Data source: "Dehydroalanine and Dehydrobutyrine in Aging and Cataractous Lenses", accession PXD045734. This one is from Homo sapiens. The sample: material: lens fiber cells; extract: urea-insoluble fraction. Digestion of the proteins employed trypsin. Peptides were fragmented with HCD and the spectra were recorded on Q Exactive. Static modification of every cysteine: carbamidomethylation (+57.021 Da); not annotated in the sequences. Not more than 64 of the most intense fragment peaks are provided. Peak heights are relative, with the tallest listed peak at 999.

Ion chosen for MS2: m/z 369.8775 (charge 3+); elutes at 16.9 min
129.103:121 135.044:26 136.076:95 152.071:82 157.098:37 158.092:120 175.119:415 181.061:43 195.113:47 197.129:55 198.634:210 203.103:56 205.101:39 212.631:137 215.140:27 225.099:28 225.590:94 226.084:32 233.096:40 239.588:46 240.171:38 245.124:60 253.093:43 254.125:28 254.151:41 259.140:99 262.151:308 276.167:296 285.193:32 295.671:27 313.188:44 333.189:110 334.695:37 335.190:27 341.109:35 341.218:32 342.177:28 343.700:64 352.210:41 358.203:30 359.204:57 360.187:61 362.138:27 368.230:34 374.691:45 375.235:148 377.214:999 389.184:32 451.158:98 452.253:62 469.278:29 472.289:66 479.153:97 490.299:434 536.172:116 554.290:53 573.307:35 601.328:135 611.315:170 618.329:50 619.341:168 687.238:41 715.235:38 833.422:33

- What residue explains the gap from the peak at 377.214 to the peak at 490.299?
  Taking the difference yields 113.085, in agreement with leucine or isoleucine (L/I), residue mass 113.084.

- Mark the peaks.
  - y1, 175.119
- y2, 276.167
- y3, 377.214
- y4, 490.299
- y5, 619.341
- b2²⁺, 129.103
- b5, 618.329
- y1-NH3, 158.092
- y2-NH3, 259.140
- y3-H2O, 359.204
- y3-NH3, 360.187
- y4-H2O, 472.289
- y5-H2O, 601.328
- y7-H2O, 833.422
- b2-NH3, 240.171
- b3-NH3, 341.218
- internal LT-H2O, 197.129
- internal TT, 203.103
- internal TM-CO, 205.101
- internal LT, 215.140
- internal TM, 233.096
- internal TME, 362.138

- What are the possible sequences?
  KKTMELTTR (99%)

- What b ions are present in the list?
  b2 and b5.

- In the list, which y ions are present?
  y1, y2, y3, y4 and y5.